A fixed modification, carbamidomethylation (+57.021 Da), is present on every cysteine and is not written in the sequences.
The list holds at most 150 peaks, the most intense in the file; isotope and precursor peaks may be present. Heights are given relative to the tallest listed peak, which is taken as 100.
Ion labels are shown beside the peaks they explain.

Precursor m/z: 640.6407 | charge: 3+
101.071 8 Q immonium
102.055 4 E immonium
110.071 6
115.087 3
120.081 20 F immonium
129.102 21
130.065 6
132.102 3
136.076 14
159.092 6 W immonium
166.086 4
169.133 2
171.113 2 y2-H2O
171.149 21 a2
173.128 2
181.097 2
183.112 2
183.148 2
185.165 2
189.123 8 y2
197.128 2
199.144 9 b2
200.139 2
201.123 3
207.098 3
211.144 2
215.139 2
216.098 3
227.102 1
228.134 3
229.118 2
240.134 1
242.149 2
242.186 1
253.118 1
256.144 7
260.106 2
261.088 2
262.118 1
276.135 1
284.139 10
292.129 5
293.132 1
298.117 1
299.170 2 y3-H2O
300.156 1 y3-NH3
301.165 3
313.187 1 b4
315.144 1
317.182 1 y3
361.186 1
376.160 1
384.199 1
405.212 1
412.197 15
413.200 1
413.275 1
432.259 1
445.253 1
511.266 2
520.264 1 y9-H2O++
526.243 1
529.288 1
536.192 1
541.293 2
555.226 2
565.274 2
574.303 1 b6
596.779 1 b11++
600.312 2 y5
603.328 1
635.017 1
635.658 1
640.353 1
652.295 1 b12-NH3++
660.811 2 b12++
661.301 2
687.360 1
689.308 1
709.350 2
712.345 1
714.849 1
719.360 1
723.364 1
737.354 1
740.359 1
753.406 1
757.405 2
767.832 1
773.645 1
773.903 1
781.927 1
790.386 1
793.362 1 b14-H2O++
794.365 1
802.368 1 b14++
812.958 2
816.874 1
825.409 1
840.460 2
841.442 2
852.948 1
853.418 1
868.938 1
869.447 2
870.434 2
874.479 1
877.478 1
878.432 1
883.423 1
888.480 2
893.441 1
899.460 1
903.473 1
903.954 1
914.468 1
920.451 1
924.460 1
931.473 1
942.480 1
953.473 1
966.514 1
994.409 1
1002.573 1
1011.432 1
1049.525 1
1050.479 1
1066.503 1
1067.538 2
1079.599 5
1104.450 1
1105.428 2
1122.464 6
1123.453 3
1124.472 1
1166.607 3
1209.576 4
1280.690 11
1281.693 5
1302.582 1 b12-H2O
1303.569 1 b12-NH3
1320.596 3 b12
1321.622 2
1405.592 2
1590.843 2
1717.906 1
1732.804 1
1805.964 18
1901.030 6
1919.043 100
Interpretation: VVGGFNCEKNSQPWQVA (0.90)
Modifications: only the fixed ones; Formula: C84H126N24O26S; Theoretical neutral mass: 1918.8996 Da; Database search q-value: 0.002

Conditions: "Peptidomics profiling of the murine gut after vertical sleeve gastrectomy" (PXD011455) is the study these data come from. Organism of origin: Mus musculus. The sample: extract: 80% acetonitrile supernatant, HLB solid phase extraction, reduced and alkylated peptides. The analysis was done without digesting the sample with a protease. Instrument used: Q Exactive.